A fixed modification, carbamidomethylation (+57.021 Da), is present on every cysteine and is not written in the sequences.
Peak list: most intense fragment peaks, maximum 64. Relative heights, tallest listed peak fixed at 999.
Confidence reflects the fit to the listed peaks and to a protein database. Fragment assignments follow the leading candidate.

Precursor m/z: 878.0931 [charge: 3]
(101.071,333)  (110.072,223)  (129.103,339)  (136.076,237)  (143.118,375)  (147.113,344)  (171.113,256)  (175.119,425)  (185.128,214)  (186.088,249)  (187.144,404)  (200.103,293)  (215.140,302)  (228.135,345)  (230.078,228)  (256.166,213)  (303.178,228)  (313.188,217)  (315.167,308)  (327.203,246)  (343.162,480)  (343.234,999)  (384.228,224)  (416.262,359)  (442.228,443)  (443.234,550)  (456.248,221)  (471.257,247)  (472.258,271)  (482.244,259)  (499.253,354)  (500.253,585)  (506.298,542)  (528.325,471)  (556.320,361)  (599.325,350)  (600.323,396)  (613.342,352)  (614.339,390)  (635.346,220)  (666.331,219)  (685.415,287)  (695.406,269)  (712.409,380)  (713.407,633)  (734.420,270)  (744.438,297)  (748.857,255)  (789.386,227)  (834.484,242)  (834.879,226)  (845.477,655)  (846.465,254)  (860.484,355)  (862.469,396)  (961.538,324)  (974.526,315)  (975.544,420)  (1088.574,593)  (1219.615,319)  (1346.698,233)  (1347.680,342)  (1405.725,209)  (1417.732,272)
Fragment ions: 175.12 y1; 303.18 y2; 416.26 y3; 744.44 y6; 845.48 y7; 974.53 y8; 1088.57 y9; 1219.62 y10; 1347.68 y12; 186.09 b2; 101.07 immonium Q
Peptide matches:
* NANDGISIAQTAEGAMNETTNILQR, good
Molecular formula: C106H178N34O42S | Theoretical neutral mass: 2631.2559 Da | Precursor error: +0.6 ppm | Bond coverage: 10 of 24 | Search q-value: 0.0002 | Precursor neutral mass: 2631.257 Da | Order taken from the database: N1-A2, N3-E13, G14-A15, T20-I22

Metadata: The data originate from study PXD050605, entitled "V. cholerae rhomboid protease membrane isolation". Organism(s): Vibrio cholerae O1 biovar El Tor str. N16961. Sample conditions: strain: N16961; material: membrane fraction; fraction: gel band 10. Enzyme used for proteolysis: trypsin. The data come from Orbitrap Fusion Lumos.